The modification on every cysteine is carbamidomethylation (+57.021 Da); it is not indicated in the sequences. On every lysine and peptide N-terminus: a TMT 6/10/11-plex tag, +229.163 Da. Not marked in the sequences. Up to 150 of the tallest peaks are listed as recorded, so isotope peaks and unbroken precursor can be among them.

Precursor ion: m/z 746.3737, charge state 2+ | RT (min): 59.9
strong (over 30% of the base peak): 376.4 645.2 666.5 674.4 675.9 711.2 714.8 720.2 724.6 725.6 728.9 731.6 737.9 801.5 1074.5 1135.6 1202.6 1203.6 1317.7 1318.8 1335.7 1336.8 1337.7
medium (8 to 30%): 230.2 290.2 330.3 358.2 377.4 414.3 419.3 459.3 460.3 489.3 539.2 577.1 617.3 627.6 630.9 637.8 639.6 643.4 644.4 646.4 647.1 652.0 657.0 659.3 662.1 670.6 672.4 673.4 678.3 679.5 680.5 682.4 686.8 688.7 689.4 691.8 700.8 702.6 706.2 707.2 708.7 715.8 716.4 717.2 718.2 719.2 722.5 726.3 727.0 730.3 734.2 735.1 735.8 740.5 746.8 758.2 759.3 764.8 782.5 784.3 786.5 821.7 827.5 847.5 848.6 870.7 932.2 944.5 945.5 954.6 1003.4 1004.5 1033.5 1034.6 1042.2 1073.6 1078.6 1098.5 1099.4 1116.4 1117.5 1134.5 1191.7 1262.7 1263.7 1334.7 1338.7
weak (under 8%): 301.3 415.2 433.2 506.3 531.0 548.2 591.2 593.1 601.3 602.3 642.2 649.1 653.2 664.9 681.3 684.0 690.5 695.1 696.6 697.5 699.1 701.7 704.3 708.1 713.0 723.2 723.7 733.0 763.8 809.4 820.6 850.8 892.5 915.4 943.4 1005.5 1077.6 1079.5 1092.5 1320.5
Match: QTWLWEEDR
Conf.: 99%
Mods: only the fixed ones
Mass error: -1.9 ppm
Intensity explained: 13%
Measured neutral mass: 1490.733 Da
Identified fragments: 290.2: y2, 330.3: a1, 358.2: b1, 419.3: y3, 459.3: b2, 548.2: y4, 617.3: a3, 645.2: b3, 646.4: b3+i, 734.2: y5, 847.5: y6, 848.6: y6+i, 944.5: b5, 1033.5: y7, 1073.6: b6, 1134.5: y8, 1202.6: b7, 1317.7: b8

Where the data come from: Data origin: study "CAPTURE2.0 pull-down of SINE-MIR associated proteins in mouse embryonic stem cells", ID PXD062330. This one is from Mus musculus. Sample details: strain: embryonic stem cells; material: cells; extract: CAPTURE2.0 biotin pull-down (biotinylated dCas9 with MIR-targeting sgRNAs). The digesting enzyme was trypsin. Note that the data were acquired on Orbitrap Eclipse with CID fragmentation. Fragment m/z values are accurate only to about 0.5.